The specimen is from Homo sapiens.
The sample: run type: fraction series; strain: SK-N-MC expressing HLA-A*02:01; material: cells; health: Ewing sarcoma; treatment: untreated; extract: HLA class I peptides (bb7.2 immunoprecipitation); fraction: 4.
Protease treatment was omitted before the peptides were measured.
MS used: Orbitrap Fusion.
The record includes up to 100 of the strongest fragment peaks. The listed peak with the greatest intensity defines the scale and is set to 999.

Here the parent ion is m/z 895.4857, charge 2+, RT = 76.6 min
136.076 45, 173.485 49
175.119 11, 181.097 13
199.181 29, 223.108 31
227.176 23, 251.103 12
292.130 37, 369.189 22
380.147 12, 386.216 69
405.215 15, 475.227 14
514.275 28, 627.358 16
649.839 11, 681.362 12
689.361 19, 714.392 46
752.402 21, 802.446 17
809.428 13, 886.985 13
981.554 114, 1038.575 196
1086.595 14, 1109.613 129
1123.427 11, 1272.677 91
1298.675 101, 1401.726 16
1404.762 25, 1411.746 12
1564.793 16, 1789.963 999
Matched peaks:
175.119 → y1 +R
386.216 → y4 +PGG
514.275 → y6 +GA
627.358 → y7 +L
714.392 → y8 +S
981.554 → y11 +PGL
1038.575 → y12 +G
1109.613 → y13 +A
1272.677 → y14 +Y
227.176 → b2 +IL
681.362 → b5 +YQY
752.402 → b6 +A
809.428 → b7 +G
1404.762 → b14
369.189 → y4-17
199.181 → a2
1789.963 → parent
292.130 → internal YAG
405.215 → internal LYQ
136.076 → imm. Y
Match: ILYQYAGPGLSLGAPGGR, 0.99
Molecular formula: C82H128N22O23
Calculated monoisotopic mass: 1788.9523 Da
Precursor error: +2.6 ppm
Intensity explained: 84%
Cleavages seen: 10 of 17
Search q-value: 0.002
Protein match: Heparan-sulfate 6-O-sulfotransferase 1 (HS6ST1, O60243)
Species: Homo sapiens
Neutral mass: 1788.957 Da